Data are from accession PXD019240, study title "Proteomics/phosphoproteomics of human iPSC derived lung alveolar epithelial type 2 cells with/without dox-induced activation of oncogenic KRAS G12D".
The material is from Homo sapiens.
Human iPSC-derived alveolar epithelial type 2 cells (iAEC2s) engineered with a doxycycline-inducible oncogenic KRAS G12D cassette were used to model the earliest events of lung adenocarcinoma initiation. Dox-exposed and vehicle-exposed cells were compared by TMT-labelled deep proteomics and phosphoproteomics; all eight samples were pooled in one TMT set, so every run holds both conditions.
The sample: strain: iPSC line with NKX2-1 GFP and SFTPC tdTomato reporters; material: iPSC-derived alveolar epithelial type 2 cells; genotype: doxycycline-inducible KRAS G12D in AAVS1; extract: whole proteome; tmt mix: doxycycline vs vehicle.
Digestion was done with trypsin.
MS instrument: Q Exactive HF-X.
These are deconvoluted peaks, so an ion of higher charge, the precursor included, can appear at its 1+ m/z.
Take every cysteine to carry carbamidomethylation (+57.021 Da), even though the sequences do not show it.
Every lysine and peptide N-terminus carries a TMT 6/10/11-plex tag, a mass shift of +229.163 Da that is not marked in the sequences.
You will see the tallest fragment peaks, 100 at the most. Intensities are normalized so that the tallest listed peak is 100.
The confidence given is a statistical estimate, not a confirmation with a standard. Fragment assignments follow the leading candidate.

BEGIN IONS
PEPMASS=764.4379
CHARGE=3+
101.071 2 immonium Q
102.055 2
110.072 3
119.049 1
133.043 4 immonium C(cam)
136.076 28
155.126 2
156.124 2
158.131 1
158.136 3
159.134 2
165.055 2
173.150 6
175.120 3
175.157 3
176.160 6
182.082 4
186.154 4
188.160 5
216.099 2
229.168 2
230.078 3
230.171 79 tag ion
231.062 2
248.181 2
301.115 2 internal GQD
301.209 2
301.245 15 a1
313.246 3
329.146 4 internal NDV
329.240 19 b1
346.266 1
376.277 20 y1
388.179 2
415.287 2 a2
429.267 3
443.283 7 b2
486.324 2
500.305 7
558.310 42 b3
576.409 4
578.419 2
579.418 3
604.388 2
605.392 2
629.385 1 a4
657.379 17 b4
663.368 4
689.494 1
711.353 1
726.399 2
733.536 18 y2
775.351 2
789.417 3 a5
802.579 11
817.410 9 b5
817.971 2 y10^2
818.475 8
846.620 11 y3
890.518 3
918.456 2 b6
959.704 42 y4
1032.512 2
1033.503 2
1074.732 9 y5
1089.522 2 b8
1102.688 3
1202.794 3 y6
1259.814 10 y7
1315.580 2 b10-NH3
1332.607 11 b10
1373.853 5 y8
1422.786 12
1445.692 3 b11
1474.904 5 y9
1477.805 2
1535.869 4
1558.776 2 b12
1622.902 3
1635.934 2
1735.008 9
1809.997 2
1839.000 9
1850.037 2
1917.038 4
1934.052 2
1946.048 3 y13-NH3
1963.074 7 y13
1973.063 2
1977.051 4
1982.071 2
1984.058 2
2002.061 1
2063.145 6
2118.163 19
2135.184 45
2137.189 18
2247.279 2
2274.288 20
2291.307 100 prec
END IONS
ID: VNDVCTNGQDLIKK
Probability: 0.99
PTMs: only the fixed ones; Precursor error: -0.2 ppm; Species: Homo sapiens